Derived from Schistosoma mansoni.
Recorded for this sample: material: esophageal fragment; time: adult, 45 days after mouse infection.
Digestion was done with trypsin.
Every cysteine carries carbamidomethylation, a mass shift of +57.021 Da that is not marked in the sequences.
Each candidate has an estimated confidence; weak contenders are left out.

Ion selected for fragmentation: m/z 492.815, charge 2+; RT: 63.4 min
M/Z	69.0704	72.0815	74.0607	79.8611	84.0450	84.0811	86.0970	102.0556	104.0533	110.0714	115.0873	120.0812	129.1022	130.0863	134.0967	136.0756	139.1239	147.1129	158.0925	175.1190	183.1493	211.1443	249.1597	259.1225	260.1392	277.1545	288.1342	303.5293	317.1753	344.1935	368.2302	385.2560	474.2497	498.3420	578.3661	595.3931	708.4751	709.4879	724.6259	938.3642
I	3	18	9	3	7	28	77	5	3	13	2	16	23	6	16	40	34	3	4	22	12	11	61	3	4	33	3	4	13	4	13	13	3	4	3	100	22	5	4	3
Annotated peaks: 175.1190 y1, 385.2560 y3, 498.3420 y4, 595.3931 y5, 708.4751 y6, 277.1545 b2, 158.0925 y1-NH3, 368.2302 y3-NH3, 578.3661 y5-NH3, 249.1597 a2, 183.1493 int LP-CO, 211.1443 int LP, 86.0970 imm. L/I, 136.0756 imm. Y
Top hit: YLLPLPIR
Estimated confidence: 0.99
Mods: none | Elemental formula: C49H81N11O10 | Calculated mass: 983.6168 Da | Observed mass: 983.615 Da